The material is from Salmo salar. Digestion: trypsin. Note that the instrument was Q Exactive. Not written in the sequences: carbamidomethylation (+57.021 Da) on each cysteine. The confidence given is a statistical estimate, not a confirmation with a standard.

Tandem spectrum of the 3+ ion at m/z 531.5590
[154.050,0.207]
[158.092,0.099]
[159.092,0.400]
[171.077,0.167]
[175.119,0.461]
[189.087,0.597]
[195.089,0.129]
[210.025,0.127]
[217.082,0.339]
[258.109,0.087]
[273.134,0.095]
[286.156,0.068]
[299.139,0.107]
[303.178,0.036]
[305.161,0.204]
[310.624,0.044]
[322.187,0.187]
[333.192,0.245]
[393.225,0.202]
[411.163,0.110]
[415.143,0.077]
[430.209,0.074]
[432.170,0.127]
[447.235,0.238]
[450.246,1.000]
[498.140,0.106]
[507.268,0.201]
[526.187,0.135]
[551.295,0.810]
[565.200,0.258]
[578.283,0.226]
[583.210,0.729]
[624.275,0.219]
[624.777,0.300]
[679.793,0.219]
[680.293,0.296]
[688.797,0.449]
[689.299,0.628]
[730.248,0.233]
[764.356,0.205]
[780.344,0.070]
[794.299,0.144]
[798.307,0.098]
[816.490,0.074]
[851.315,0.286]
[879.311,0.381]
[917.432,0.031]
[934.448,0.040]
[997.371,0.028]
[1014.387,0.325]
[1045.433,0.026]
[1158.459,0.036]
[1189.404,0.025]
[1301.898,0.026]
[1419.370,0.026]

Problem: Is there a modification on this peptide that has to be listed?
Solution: Yes. Present: oxidation on M7.

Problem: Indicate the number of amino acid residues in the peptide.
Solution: 13 residues.

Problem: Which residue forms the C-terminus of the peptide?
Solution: K, that is, lysine.

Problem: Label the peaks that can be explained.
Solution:
- y2+, 333.19
- y3+, 447.24
- y4+, 578.28
- y5+, 764.36
- b2+, 195.09
- b4+, 411.16
- b5+, 526.19
- b6+, 583.21
- b7+, 730.25
- y3-NH3+, 430.21
- b6-H2O+, 565.20
- internal WMN, 432.17
- imm. W, 159.09

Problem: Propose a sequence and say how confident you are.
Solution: HGTDDGM[+15.9949]VWMNWK, probability 0.99

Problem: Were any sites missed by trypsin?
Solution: Zero missed sites.

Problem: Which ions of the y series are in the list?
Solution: y2, y3, y4 and y5.